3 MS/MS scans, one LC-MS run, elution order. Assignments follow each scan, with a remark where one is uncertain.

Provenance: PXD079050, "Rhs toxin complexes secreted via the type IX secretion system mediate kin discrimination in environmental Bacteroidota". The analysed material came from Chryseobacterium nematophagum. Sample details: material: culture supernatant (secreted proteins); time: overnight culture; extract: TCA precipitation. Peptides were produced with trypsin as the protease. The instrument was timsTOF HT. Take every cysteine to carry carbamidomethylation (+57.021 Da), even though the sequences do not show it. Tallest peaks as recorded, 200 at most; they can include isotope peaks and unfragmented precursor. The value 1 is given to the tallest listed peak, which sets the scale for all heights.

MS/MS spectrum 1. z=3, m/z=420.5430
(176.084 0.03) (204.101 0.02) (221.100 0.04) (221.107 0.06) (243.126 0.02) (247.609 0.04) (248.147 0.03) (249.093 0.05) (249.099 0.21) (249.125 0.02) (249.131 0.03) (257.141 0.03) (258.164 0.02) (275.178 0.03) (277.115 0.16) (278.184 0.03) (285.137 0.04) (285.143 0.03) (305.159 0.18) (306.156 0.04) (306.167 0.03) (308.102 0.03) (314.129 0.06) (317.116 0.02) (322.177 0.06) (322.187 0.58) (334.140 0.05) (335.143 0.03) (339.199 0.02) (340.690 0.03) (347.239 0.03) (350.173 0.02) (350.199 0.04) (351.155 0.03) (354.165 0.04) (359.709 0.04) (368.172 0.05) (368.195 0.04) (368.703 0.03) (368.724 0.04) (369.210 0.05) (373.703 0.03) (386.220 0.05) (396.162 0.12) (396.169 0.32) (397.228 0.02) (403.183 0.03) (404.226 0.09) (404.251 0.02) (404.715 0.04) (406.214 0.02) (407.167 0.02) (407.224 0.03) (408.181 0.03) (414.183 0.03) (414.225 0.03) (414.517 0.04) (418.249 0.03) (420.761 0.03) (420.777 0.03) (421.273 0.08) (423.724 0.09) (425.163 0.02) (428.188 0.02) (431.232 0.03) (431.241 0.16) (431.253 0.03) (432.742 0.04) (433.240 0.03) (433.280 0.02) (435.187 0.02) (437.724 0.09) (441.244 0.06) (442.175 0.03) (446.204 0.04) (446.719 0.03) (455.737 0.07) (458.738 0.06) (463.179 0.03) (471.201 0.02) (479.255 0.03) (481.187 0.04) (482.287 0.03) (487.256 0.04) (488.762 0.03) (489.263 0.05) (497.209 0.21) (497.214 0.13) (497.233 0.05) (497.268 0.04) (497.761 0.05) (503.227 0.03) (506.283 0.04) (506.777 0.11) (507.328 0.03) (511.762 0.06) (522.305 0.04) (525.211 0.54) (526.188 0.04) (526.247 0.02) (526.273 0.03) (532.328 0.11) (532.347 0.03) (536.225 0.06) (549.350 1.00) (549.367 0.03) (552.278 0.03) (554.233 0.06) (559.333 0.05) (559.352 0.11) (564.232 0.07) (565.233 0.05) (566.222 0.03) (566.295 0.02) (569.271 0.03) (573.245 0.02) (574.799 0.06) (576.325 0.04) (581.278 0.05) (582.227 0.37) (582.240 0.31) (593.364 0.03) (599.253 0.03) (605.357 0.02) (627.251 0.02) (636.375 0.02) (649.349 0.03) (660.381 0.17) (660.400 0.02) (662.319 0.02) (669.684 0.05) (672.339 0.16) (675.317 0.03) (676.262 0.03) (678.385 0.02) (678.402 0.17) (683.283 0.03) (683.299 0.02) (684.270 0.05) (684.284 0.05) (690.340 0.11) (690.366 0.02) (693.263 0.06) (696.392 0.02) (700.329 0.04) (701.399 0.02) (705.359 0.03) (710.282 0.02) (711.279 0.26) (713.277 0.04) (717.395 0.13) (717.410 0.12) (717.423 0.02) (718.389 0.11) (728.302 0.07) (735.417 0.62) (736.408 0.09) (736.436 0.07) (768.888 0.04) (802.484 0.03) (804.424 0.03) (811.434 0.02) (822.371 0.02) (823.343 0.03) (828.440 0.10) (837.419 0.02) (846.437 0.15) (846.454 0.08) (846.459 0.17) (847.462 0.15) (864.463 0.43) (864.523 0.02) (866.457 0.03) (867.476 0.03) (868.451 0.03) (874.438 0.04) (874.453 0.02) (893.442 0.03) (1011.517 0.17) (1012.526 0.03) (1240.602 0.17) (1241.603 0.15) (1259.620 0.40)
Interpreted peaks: none made
Leading candidate: unidentified

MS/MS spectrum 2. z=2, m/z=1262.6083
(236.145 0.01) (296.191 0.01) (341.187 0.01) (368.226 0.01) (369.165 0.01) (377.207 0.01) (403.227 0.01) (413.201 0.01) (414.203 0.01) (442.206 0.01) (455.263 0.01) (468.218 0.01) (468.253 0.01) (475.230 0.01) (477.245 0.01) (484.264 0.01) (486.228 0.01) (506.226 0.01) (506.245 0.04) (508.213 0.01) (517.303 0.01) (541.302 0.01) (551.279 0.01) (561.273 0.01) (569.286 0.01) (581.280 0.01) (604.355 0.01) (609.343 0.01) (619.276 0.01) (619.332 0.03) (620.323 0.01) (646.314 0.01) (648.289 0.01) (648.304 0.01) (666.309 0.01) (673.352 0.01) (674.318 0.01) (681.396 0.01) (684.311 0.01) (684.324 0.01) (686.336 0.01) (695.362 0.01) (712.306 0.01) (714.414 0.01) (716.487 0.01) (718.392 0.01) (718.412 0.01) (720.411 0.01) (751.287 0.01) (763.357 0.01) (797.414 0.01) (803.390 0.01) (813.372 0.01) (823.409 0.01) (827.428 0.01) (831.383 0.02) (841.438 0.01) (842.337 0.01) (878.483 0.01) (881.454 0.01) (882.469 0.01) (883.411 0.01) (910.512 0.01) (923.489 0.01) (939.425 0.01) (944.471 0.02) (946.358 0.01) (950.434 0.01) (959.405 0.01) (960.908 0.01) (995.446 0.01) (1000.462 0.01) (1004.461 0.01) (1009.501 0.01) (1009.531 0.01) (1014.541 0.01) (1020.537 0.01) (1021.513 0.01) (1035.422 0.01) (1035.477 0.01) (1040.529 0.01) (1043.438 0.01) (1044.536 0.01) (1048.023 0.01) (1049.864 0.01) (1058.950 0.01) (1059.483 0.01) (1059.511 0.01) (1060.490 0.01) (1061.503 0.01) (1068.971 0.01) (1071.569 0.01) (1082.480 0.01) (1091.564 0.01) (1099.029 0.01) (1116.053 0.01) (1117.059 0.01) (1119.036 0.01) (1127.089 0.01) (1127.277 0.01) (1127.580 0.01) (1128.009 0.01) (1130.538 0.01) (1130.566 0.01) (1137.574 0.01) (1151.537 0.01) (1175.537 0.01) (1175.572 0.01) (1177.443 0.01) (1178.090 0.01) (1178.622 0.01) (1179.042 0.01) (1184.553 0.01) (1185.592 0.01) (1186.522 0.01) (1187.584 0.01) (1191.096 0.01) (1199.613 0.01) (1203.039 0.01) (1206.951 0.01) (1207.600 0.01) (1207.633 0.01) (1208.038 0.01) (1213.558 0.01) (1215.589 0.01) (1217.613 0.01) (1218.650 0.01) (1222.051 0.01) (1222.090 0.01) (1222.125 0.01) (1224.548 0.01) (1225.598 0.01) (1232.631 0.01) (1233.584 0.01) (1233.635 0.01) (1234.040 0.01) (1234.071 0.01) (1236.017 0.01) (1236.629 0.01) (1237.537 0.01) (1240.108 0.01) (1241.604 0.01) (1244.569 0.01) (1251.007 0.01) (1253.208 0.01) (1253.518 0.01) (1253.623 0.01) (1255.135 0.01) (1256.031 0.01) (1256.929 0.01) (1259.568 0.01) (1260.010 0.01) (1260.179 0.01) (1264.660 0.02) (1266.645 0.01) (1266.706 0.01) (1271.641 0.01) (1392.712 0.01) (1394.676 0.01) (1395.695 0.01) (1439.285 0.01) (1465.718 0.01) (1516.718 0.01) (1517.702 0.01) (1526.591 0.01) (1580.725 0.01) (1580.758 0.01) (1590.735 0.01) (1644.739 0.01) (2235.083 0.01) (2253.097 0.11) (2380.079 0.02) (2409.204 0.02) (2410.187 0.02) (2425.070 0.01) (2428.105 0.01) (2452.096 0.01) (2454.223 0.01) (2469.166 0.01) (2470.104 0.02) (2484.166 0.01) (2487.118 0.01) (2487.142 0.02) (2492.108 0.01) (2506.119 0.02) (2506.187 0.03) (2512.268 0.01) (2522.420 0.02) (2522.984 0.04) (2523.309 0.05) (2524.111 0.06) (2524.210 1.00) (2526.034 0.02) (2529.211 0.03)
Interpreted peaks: none made
Leading candidate: no peptide assigned
Seems to contain ions of: NGVPVTDFLDAEQQQYVIEETK (2+, m/z 1262.12): y4 506.245, y5 619.332, y9 1137.574, y11 1394.676, y12 1465.718, y19 2253.097

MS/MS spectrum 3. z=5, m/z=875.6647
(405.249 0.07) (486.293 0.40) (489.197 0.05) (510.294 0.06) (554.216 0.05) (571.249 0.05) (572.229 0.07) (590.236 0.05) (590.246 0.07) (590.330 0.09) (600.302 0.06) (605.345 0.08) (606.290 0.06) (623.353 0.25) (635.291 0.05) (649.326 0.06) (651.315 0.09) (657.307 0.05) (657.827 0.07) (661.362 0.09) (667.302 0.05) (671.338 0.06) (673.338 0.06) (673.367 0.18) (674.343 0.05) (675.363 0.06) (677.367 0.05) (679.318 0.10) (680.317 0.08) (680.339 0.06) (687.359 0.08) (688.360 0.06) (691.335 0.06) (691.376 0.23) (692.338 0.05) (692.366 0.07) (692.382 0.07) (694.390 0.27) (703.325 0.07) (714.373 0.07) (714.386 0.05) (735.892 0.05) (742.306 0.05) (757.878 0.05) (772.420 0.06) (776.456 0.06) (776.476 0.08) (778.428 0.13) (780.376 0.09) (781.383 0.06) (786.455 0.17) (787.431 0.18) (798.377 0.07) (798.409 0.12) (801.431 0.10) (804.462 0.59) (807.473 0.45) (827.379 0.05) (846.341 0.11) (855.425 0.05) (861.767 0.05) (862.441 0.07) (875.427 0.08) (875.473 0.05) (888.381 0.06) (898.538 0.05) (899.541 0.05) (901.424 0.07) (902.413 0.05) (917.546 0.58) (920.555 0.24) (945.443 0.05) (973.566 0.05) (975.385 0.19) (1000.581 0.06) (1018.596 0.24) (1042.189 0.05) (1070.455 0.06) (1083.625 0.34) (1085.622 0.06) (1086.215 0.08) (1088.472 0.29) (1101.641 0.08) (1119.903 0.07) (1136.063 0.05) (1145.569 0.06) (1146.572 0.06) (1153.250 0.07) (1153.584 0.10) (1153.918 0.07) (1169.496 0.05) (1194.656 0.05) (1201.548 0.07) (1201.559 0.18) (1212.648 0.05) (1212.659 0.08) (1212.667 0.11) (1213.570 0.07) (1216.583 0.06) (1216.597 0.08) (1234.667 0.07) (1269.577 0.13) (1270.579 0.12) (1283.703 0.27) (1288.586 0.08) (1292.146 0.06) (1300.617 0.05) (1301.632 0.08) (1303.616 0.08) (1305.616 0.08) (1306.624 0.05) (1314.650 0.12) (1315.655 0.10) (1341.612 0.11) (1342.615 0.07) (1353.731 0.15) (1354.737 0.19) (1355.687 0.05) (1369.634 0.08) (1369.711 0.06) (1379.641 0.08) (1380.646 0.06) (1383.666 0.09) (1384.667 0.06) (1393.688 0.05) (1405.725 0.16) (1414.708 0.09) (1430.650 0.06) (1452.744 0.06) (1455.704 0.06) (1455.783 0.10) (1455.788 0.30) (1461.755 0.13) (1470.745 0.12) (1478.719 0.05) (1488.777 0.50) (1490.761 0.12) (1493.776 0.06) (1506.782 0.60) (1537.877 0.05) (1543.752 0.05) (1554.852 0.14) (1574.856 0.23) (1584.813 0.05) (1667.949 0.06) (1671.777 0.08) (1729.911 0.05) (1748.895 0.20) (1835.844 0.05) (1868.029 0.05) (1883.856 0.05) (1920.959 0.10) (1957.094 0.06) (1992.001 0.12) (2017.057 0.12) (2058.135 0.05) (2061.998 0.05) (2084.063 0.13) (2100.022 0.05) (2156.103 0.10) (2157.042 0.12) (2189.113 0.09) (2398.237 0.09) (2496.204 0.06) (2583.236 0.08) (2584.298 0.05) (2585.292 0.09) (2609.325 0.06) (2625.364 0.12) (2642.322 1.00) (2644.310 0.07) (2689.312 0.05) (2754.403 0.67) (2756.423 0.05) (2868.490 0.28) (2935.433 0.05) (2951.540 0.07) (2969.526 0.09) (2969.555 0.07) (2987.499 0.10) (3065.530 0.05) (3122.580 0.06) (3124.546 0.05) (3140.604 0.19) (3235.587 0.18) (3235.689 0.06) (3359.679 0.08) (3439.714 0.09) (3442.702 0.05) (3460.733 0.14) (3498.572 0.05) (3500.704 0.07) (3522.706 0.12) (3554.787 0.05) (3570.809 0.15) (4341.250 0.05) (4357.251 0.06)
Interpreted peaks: none made
Leading candidate: no reliable match